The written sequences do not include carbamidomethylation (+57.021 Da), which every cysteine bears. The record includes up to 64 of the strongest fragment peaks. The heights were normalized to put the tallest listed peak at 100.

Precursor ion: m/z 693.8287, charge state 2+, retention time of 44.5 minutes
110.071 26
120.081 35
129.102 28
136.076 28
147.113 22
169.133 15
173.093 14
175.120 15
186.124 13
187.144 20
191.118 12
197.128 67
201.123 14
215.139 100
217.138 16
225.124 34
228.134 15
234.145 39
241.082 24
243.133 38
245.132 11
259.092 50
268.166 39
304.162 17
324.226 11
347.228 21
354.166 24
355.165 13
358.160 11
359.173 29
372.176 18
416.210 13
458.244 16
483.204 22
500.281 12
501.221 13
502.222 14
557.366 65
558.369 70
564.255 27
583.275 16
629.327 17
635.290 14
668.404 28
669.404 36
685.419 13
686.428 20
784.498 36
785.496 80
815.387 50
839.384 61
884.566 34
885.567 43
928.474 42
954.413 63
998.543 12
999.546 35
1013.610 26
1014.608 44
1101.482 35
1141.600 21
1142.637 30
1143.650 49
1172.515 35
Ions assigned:
120.08  imm(F)
175.12  y1
187.14  a2
197.13  b2-H2O
215.14  b2
268.17  b3-H2O
564.26  y5
635.29  y6
839.38  y8
954.41  y9
1101.48  y10
1172.52  y11
Best candidate: LTAFDFGASGNMR
Chance of being right: 99%
Mods: none
Theoretical neutral mass: 1385.6398 Da
Precursor mass error: +2.2 ppm
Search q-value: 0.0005
Probable second peptide in the scan: ELEEVVQPIISK/2 at m/z 692.39, with y1 147.11, y2 234.15, b2 243.13, y3 347.23, b3 372.18, b4 501.22, y5 557.37, y7 784.50

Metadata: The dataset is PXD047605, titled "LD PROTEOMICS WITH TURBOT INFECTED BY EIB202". Taxonomy: Scophthalmus maximus. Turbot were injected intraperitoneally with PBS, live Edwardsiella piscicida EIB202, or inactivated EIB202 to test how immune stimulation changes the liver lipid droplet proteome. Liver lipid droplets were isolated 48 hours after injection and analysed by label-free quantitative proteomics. Experimental condition: material: liver lipid droplets; time: 48 hours post-injection; treatment: PBS injection (control). The proteins underwent trypsin digestion. Fragment spectra were generated by HCD and measured on Q Exactive HF.